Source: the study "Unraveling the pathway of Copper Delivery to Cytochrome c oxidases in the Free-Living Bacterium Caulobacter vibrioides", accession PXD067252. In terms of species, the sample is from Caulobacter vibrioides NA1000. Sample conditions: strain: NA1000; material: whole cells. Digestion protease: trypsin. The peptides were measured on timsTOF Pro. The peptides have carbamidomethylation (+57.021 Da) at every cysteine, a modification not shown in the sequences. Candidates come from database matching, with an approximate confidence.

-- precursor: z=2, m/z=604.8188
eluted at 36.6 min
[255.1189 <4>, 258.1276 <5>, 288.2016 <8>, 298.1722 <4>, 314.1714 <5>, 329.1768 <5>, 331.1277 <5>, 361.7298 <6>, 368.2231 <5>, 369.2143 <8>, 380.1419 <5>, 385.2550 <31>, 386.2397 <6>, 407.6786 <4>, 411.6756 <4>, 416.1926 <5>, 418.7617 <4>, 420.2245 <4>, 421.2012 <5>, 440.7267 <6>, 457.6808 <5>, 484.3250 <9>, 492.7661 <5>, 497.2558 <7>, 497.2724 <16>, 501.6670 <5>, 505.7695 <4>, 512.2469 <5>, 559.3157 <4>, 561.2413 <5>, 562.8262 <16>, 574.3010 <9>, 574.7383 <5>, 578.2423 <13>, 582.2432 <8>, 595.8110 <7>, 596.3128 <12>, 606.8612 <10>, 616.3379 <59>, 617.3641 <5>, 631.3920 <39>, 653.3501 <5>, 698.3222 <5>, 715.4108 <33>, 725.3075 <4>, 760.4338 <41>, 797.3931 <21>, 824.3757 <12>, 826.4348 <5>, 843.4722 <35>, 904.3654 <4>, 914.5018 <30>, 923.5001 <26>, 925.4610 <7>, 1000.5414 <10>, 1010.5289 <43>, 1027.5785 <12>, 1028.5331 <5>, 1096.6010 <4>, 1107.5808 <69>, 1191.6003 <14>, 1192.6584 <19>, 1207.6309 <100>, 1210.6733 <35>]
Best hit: TPSYQ[Deamidated]FVPIR
P(correct): 0.99
PTMs: deamidation on Q5 | Molecular formula: C57H85N13O16 | Calculated mass: 1207.6237 Da | Intensity explained: 37% | Bonds covered: 8 of 9 | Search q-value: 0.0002 | Protein's organism: Caulobacter vibrioides | Residues the ladder does not order: I9-R10
Peaks accounted for:
ion	m/z
y2	288.2016
y3	385.2550
y4	484.3250
y5	631.3920
y6	760.4338
y7	923.5001
y8	1010.5289
y8(2+)	505.7695
y9	1107.5808
b5	578.2423
b6	725.3075
b7	824.3757
y3-17	368.2231
y8-17(2+)	497.2558
p-18(2+)	595.8110
p-17(2+)	596.3128
internal SYQ[Deamidated]	380.1419